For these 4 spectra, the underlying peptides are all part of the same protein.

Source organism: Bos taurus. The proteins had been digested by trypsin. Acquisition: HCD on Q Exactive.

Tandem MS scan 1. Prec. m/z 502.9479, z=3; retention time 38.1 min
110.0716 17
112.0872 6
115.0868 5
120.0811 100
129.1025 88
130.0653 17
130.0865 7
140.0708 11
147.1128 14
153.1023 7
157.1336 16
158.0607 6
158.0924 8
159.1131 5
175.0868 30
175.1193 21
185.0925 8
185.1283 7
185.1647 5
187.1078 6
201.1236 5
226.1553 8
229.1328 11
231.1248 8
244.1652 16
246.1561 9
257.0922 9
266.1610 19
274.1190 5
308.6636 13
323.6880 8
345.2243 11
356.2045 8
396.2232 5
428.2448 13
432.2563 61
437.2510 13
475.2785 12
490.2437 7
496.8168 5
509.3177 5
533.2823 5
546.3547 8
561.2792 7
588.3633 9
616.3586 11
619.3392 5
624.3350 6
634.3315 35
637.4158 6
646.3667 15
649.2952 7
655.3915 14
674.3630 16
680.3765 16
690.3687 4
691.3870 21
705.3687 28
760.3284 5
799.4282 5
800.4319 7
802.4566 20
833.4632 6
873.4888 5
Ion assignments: y1 at 175.1193, y2 at 246.1561, y3 at 345.2243, y4 at 432.2563, y5 at 634.3315, y6 at 705.3687, y7 at 833.4632, y12^2+ at 680.3765, b4 at 490.2437, b5 at 561.2792, b6 at 674.3630, b7 at 802.4566, b8 at 873.4888, b8^2+ at 437.2510, y1-NH3 at 158.0924, y2-NH3 at 229.1328, y5-H2O^2+ at 308.6636, b8-H2O^2+ at 428.2448, a5 at 533.2823, a6 at 646.3667, AL-CO internal at 157.1336, SV-CO internal at 159.1131, AL internal at 185.1283, SV internal at 187.1078, AW(ox) internal at 274.1190, imm. R-NH3 at 112.0872, imm. F at 120.0811
Proposed peptide: FGERALKAW(ox)SVAR
Chance of being right: 90%
Next best: none in contention

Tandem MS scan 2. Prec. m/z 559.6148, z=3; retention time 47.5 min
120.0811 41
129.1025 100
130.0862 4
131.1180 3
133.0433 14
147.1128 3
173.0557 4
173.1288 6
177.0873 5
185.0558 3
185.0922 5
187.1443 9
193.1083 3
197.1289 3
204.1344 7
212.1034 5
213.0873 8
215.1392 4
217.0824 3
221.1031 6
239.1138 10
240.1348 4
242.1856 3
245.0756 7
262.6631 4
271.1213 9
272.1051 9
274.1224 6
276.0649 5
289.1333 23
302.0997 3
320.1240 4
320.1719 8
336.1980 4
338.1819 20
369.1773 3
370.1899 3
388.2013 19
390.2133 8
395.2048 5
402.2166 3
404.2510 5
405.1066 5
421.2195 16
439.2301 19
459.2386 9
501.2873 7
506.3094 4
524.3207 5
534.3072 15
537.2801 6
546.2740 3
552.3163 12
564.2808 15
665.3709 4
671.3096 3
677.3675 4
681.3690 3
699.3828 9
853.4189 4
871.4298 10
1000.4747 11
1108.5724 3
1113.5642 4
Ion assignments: y2 at 177.0873, y4 at 404.2510, y5 at 564.2808, y6 at 677.3675, b3 at 338.1819, b4 at 439.2301, b5 at 552.3163, b6 at 699.3828, b8 at 871.4298, b9 at 1000.4747, b10 at 1113.5642, y5-H2O at 546.2740, b3-H2O at 320.1719, b4-H2O at 421.2195, b5-H2O at 534.3072, b6-H2O at 681.3690, b8-H2O at 853.4189, a2 at 173.1288, a5 at 524.3207, GDE internal at 302.0997, FGD internal at 320.1240, C(cam)KV internal at 388.2013, LC(cam)K internal at 402.2166, C(cam)KVA internal at 459.2386, LC(cam)KV internal at 501.2873, imm. F at 120.0811, imm. C(cam) at 133.0433
Proposed peptide: SLHTLFGDELC(cam)KVAS
Chance of being right: 99%
Next best: none in contention

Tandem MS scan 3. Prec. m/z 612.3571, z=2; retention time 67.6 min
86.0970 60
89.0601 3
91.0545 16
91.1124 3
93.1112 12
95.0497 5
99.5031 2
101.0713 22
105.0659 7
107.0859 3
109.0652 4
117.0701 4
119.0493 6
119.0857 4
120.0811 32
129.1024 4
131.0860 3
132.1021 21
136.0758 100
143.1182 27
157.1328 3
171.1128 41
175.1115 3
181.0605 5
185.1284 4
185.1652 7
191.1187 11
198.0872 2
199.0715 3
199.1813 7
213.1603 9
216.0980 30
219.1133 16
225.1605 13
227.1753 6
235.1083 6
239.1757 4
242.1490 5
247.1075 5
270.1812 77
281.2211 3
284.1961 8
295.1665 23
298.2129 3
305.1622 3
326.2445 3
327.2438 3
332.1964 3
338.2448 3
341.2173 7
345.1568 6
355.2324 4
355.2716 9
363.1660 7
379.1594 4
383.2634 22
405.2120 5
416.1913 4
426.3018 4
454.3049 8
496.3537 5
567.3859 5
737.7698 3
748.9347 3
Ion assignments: y1 at 132.1021, y2 at 295.1665, b2 at 171.1128, b3 at 270.1812, b4 at 383.2634, b5 at 496.3537, b6 at 567.3859, y3-H2O at 405.2120, a2 at 143.1182, a4 at 355.2716, IA-CO internal at 157.1328, IA internal at 185.1284, LV-CO internal at 185.1652, AF-CO internal at 191.1187, SQ-H2O internal at 198.0872, LI-CO internal at 199.1813, LV internal at 213.1603, SQ internal at 216.0980, AF internal at 219.1133, LI internal at 227.1753, FS internal at 235.1083, LIA internal at 298.2129, LVL internal at 326.2445, IAF internal at 332.1964, FSQ-H2O internal at 345.1568, FSQ internal at 363.1660, SQY internal at 379.1594, imm. L/I at 86.0970, imm. Q at 101.0713, imm. F at 120.0811, imm. Y at 136.0758
Proposed peptide: GLVLIAFSQYL
Chance of being right: 99%
Next best: none in contention

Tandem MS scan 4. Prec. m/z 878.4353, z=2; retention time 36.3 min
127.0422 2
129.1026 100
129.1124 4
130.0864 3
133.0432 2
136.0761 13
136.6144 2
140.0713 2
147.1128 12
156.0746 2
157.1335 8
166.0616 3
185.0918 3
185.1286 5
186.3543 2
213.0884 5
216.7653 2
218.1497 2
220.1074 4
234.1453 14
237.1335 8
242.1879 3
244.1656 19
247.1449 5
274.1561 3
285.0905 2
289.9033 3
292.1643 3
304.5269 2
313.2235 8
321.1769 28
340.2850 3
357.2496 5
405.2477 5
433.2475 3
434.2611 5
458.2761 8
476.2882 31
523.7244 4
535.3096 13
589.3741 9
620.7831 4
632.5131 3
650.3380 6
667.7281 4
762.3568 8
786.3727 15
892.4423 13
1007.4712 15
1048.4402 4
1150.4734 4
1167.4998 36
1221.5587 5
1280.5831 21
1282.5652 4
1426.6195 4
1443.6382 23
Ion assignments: y1 at 147.1128, y2 at 234.1453, y3 at 321.1769, y4 at 434.2611, y5 at 535.3096, y6 at 650.3380, y8 at 892.4423, y9 at 1007.4712, y10 at 1167.4998, y11 at 1280.5831, y12 at 1443.6382, y13^2+ at 786.3727, b2 at 185.1286, b3 at 313.2235, b4 at 476.2882, b5 at 589.3741, b10 at 1221.5587, y1-H2O at 129.1026, y1-NH3 at 130.0864, y10-NH3 at 1150.4734, y12-NH3 at 1426.6195, b4-H2O at 458.2761, a2 at 157.1335, KY internal at 292.1643, KYI internal at 405.2477, imm. C(cam) at 133.0432, imm. Y at 136.0761
Proposed peptide: LAKYIC(cam)DNQDTISSK
Chance of being right: 99%
Next best: none in contention

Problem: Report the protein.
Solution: Albumin (ALB, P02769).

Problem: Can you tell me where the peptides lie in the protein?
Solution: GLVLIAFSQYL (45-55), SLHTLFGDELCKVAS (89-103), FGERALKAWSVAR (229-241), LAKYICDNQDTISSK (283-297).

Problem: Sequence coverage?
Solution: 54/607 residues (9%).